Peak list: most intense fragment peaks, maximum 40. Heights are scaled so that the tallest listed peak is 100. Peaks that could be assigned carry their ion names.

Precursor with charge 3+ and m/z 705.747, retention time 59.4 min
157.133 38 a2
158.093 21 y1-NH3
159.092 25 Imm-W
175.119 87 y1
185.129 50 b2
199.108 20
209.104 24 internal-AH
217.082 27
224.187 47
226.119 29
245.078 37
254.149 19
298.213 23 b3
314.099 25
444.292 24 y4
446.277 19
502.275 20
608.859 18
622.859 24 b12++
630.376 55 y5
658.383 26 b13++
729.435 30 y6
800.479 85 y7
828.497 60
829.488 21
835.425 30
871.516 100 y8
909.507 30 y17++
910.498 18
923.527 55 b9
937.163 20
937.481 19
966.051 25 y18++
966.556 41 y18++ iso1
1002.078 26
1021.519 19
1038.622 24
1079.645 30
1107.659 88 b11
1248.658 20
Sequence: LALVTRPGDLAHAAVWGLVR
Assignment confidence: 0.99
PTMs: none; Chemical formula: C97H159N29O24; Calculated monoisotopic mass: 2114.2113 Da; Share of listed intensity explained: 61%; Bonds covered: 10 of 19; Measured neutral mass: 2114.219 Da; Order not fixed by the main ion series: L1-A2, V4-D9, L10-A11, G17-V19

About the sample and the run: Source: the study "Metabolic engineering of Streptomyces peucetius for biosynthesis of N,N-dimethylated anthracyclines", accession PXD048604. The analysed material came from Streptomyces peucetius subsp. caesius. Peptides were produced with trypsin as the protease. Fragmentation: HCD; instrument: Q Exactive HF.